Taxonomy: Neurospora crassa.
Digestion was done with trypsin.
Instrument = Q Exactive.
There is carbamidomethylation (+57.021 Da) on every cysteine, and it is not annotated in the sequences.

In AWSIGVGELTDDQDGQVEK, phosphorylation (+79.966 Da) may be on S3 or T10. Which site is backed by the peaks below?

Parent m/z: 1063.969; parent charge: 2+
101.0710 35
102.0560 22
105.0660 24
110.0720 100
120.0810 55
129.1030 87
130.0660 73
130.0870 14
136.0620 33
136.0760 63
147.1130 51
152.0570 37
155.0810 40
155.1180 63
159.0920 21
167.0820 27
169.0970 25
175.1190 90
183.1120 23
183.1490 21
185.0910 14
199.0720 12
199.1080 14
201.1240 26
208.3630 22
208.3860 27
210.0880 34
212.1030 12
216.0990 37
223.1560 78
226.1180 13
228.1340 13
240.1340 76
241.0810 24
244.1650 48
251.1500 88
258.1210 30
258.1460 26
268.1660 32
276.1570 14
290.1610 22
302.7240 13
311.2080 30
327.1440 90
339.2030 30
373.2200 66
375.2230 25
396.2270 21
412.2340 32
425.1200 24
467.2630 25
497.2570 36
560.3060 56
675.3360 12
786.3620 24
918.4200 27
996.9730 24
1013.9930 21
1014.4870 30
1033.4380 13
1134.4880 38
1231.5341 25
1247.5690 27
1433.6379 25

Evidence: y10 at 1134.4880, y11 at 1247.5690 and y13 at 1433.6379. Fits S3. Does not fit T10. The location is S3: AWS(ph)IGVGELTDDQDGQVEK.

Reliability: secure, 99%
Fragment assignments: 101.07: Q immonium; 102.06: E immonium; 129.10: y1-H2O; 130.09: y1-NH3; 147.11: y1; 159.09: W immonium; 258.12: b2; 258.15: y2-H2O; 276.16: y2; 327.14: b3-H3PO4; 375.22: y3; 425.12: b3; 497.26: b5-H3PO4; 560.31: y5; 675.34: y6; 786.36: y7-NH3; 918.42: y8; 1033.44: y9; 1134.49: y10; 1247.57: y11; 1433.64: y13